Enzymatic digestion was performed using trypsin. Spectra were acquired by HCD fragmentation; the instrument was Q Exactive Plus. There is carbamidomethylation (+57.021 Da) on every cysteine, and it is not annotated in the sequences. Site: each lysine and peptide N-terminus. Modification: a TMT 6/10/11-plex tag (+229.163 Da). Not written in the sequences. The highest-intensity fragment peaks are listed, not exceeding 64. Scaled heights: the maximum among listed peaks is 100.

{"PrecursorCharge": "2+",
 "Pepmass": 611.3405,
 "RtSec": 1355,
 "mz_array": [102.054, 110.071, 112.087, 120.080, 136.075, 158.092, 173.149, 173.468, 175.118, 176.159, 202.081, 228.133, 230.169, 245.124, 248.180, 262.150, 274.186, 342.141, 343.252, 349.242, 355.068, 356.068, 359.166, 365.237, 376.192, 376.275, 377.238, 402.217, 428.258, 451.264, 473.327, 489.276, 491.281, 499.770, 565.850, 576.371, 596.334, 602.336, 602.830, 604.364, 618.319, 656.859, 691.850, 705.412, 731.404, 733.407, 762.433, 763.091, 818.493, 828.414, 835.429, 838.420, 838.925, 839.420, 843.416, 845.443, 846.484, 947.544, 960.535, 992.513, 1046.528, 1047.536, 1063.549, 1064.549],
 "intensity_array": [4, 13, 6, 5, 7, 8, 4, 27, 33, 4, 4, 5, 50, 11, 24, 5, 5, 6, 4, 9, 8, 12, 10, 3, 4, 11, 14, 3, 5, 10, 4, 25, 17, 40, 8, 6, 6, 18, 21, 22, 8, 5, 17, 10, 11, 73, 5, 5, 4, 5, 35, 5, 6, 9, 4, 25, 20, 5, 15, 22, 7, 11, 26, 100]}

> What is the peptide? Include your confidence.
- FNLEINSR, probability 99%

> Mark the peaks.
immonium E 102.05
immonium R-NH3 112.09
immonium F 120.08
y1-NH3+ 158.09
y1+ 175.12
tag ion 230.17
y2-NH3+ 245.12
y2+ 262.15
a1+ 349.24
y3-NH3+ 359.17
y3+ 376.19
b1+ 377.24
y4+ 489.28
b2+ 491.28
a3+ 576.37
precursor-H2O++ 602.34
precursor-NH3++ 602.83
b3+ 604.36
y5+ 618.32
a4+ 705.41
y6+ 731.40
b4+ 733.41
a5+ 818.49
y7-NH3+ 828.41
y7+ 845.44
b5+ 846.48
b6+ 960.54

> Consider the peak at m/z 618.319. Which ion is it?
m/z 618.319 is due to y5+, that is, the last 5 residues (EINSR), charge 1+.

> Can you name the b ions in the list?
b1, b2, b3, b4, b5 and b6.

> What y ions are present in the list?
y1, y2, y3, y4, y5, y6 and y7.